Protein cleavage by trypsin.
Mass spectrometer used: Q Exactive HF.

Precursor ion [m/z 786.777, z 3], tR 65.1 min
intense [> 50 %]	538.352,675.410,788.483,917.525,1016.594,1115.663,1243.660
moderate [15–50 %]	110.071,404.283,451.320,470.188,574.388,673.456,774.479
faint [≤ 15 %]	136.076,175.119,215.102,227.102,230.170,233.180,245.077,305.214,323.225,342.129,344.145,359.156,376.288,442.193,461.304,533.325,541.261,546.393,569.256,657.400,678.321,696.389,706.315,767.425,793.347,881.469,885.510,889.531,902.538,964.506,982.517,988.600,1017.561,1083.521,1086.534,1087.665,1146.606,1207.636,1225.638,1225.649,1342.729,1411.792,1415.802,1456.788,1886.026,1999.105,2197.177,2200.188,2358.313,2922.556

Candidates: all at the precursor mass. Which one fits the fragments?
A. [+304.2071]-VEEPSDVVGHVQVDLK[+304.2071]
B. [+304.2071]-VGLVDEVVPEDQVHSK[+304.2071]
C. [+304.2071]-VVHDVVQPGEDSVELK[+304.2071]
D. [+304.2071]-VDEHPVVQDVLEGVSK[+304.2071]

The answer is B, [+304.2071]-VGLVDEVVPEDQVHSK[+304.2071].

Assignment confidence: 99%
Ion assignments: 110.071 -> imm H, 215.102 -> VD internal, 227.102 -> PE internal, 245.077 -> DE internal, 305.214 -> cleaved tag, 342.129 -> PED internal, 344.145 -> VDE internal, 376.288 -> a1+, 404.283 -> b1+, 451.320 -> y1+, 461.304 -> b2+, 470.188 -> PEDQ internal, 538.352 -> y2+, 546.393 -> a3+, 569.256 -> PEDQV internal, 574.388 -> b3+, 657.400 -> y3-H2O+, 673.456 -> b4+, 675.410 -> y3+, 706.315 -> PEDQVH internal, 774.479 -> y4+, 788.483 -> b5+, 885.510 -> y5-NH3+, 889.531 -> a6+, 902.538 -> y5+, 917.525 -> b6+, 988.600 -> a7+, 1016.594 -> b7+, 1017.561 -> y6+, 1087.665 -> a8+, 1115.663 -> b8+, 1146.606 -> y7+, 1225.649 -> y8-H2O+, 1243.660 -> y8+, 1342.729 -> y9+, 1456.788 -> b11+, 2358.313 -> precursor+